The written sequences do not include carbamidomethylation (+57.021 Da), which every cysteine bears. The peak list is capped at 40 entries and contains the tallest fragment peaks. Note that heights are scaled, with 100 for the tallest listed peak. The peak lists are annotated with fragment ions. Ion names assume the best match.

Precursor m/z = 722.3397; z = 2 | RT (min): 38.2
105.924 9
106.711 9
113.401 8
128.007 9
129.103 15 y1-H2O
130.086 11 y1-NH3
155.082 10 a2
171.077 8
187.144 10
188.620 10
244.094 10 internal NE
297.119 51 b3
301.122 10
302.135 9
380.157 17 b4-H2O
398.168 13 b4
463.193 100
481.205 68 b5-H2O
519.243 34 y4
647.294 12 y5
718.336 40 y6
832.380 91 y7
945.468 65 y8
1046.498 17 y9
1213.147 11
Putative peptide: [Gln->pyro-Glu]-QANTTLNAQNEEK [0.99]
Modified residues: cyclisation to pyroglutamate on the N-terminus
Elemental formula: C58H94N18O25
Share of listed intensity explained: 70%
Bonds covered: 7 of 12
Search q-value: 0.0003
Precursor neutral mass: 1442.665 Da

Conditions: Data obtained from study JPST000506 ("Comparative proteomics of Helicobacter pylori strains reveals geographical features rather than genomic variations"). Sample conditions: organism: Helicobacter pylori. The digestion used trypsin.